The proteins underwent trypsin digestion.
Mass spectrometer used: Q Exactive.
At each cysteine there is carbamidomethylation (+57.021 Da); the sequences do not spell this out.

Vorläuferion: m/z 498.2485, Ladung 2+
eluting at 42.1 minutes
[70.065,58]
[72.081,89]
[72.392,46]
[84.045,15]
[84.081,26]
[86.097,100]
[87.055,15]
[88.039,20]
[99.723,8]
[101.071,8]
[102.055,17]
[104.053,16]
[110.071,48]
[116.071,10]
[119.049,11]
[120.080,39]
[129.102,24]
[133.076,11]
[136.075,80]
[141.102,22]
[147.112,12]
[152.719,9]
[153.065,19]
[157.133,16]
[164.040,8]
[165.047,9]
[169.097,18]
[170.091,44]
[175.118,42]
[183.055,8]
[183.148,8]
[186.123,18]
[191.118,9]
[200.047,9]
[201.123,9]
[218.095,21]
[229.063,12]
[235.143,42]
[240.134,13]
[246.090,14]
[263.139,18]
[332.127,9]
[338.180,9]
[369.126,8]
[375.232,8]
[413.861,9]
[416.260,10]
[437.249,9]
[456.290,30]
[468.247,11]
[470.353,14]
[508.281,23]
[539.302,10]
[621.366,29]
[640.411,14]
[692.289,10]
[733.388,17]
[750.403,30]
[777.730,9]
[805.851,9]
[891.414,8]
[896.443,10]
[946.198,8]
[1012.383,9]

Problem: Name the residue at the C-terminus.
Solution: R, arginine.

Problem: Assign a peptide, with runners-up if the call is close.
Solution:
1. NMELAVYR - near certain

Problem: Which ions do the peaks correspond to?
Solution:
mz,ion
175.12,y1 +R
338.18,y2 +Y
437.25,y3 +V
508.28,y4 +A
621.37,y5 +L
750.40,y6 +E
246.09,b2 +NM
733.39,y6-NH3
229.06,b2-NH3
87.06,a1
218.10,a2
72.08,imm. V
84.05,imm. E-H2O
86.10,imm. L/I
102.06,imm. E
104.05,imm. M
136.08,imm. Y

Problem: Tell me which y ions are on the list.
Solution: y1, y2, y3, y4, y5 and y6.

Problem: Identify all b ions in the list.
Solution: b2.

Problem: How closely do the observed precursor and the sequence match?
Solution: Taking 498.2526 as the calculated m/z, the error equals -8.2 ppm.